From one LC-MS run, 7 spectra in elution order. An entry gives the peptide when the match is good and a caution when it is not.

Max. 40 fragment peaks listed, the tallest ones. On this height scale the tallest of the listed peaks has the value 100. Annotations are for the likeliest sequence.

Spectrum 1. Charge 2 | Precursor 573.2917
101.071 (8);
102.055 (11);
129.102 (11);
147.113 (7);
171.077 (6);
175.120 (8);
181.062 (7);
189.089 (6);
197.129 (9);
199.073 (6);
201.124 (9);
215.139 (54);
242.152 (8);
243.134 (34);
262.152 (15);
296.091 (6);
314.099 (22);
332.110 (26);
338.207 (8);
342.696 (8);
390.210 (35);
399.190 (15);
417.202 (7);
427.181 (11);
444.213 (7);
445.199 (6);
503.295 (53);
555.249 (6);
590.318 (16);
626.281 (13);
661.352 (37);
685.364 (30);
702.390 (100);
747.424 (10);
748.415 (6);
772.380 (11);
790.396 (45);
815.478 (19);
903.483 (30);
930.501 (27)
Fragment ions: none
Top hit: no confident match

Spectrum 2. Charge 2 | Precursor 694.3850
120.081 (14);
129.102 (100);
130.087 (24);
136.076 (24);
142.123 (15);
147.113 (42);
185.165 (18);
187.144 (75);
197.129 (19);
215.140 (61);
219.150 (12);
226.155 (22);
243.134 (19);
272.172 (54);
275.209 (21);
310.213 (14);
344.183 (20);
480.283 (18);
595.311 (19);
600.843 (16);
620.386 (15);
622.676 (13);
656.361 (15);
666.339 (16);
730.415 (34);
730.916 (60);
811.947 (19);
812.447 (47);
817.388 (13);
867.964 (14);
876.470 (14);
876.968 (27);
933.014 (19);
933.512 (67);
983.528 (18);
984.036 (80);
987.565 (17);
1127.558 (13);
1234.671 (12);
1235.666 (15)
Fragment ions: none
Top hit: no confident match

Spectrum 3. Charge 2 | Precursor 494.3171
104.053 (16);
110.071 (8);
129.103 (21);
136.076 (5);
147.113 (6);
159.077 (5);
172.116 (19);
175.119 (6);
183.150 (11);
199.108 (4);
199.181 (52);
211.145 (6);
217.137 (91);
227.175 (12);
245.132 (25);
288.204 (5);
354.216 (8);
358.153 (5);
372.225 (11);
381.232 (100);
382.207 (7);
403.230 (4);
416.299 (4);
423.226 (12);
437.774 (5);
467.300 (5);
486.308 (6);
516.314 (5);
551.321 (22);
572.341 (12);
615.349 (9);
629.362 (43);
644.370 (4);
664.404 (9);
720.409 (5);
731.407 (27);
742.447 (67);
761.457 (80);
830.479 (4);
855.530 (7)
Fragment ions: y1 (147.11), y3 (423.23), y4 (551.32), y5 (664.40), y6 (761.46), y6++ (381.23), y7++ (437.77), b2 (227.18), y1-H2O (129.10), y6-H2O++ (372.23), a2 (199.18), internal LP-CO (183.15), internal LP (211.15), internal PIKF (486.31), internal PIKFE (615.35)
Top hit: LLPIKFEK, probability 98%
Calculated monoisotopic mass: 986.6165 Da
Bonds covered: 6 of 7
Source protein: Ribosome maturation protein SDO1 (MMP0250, Q6M0M0)
Species: Methanococcus maripaludis
Residues whose order the peaks leave open: F6-E7
Likely also present: TGVSQLLDR/2 at m/z 494.78, with b2 (159.08), y1 (175.12), y3 (403.23), y4 (516.31), y5 (644.37), y6 (731.41), y7 (830.48)

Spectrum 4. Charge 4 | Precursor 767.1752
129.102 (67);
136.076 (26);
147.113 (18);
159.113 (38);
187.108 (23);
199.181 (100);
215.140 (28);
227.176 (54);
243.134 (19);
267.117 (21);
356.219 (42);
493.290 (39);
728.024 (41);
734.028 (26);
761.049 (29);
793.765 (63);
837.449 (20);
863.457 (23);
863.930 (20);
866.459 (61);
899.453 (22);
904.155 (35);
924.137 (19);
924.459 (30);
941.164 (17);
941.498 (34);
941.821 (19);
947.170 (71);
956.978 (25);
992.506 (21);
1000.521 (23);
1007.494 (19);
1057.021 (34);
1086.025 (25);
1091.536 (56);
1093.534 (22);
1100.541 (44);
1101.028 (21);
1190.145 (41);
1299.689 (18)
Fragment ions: y1 (147.11), y7 (863.46), y8 (1000.52), y20++ (1190.15), y20+++ (793.77), y21+++ (837.45), y22+++ (866.46), y23+++ (904.16), y24+++ (947.17), b2 (227.18), b3 (356.22), b8 (899.45), y1-H2O (129.10), a2 (199.18), internal IE-CO (215.14), internal IE (243.13)
Top hit: IIEISMPDEDGRLEILKIHTEKMNLK, probability 90%
Calculated monoisotopic mass: 3064.6301 Da
Bonds covered: 9 of 25
Source protein: Proteasome-activating nucleotidase (pan, Q6LWR0)
Species: Methanococcus maripaludis
Residues whose order the peaks leave open: P7-D8, E9-I18, T20-L25

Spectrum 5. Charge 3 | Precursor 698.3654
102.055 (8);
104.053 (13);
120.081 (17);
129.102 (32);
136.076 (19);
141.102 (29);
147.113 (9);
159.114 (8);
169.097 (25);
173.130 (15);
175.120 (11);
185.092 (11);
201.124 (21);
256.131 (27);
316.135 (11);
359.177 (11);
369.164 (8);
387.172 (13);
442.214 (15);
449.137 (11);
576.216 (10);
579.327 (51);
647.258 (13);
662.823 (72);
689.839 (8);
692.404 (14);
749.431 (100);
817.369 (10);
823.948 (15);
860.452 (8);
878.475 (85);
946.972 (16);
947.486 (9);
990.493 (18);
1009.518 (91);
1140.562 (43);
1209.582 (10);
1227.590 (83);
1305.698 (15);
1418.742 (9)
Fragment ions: y1 (147.11), y3++ (159.11), y12 (1305.70), y15++ (823.95), y17++ (946.97), y18++ (990.49), b2 (201.12), y1-H2O (129.10), a2 (173.13), E immonium (102.06), M immonium (104.05)
Top hit: ISDMDILDEDITKTVSAVK, probability 90%
Calculated monoisotopic mass: 2092.0610 Da
Bonds covered: 6 of 18
Source protein: Uncharacterized protein (MMP0489, Q6LZY4)
Species: Methanococcus maripaludis
Residues whose order the peaks leave open: D3-M4, D5-L7, D8-S16, A17-V18

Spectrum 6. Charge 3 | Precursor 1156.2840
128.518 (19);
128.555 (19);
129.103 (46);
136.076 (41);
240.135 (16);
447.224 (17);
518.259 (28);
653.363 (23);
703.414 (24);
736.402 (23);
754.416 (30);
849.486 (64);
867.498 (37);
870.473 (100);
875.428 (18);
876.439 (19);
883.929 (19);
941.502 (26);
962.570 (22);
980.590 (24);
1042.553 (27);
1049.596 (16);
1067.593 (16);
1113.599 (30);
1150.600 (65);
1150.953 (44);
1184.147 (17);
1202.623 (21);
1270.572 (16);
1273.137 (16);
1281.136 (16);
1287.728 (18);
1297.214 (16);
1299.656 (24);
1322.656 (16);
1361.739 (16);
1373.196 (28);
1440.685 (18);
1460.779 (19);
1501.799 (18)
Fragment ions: y7 (703.41), y12 (1202.62), y15 (1501.80), b27++ (1460.78), y11-H2O (1113.60), b23-NH3++ (1281.14), p-NH3+++ (1150.60), Y immonium (136.08)
Top hit: TGIDYIIVRENTEGLYKGIEAEIADGVTVATR, probability 55%

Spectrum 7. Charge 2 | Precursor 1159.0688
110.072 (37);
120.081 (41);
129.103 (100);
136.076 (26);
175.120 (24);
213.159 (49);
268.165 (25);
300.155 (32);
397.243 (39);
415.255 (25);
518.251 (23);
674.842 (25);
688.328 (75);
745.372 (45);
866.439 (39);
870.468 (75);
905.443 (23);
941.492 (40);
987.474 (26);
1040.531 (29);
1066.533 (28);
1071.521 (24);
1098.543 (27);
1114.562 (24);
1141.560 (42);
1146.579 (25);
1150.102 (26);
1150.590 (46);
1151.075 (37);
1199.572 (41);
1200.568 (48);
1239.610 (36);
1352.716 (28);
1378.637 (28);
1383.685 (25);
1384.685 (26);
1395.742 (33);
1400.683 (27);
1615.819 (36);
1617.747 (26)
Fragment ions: y10 (1199.57), y12 (1383.69), y14 (1617.75), b2 (213.16), b4 (415.26), y1-H2O (129.10), b4-H2O (397.24), b10-CH4SO (941.49), b10-H2O (987.47), F immonium (120.08), Y immonium (136.08), y10 13C (1200.57), y12 13C (1384.69)
Top hit: IVTTVDASM[Oxidation]AIEEYLNEFGAK, probability 90%
Calculated monoisotopic mass: 2316.1195 Da
Bonds covered: 5 of 20
Source protein: Phosphoglucosamine mutase (glmM, Q6LYB4)
Species: Methanococcus maripaludis
Residues whose order the peaks leave open: I1-V2, V5-A7, S8-M9, A10-I11, E12-K21

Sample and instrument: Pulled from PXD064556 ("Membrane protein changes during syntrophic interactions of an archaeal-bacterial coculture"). The study's record names Nitratidesulfovibrio vulgaris str. Hildenborough and Methanococcus maripaludis S2. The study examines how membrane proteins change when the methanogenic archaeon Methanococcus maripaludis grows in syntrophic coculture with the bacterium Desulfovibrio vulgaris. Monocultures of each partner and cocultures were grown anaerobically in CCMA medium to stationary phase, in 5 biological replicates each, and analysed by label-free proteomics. Recorded for this sample: treatment: monoculture; material: whole cells; medium: CCMA medium, anaerobic, 37 °C; time: stationary phase. The protease used was trypsin. Acquisition details: instrument Orbitrap Exploris 480, fragmentation HCD.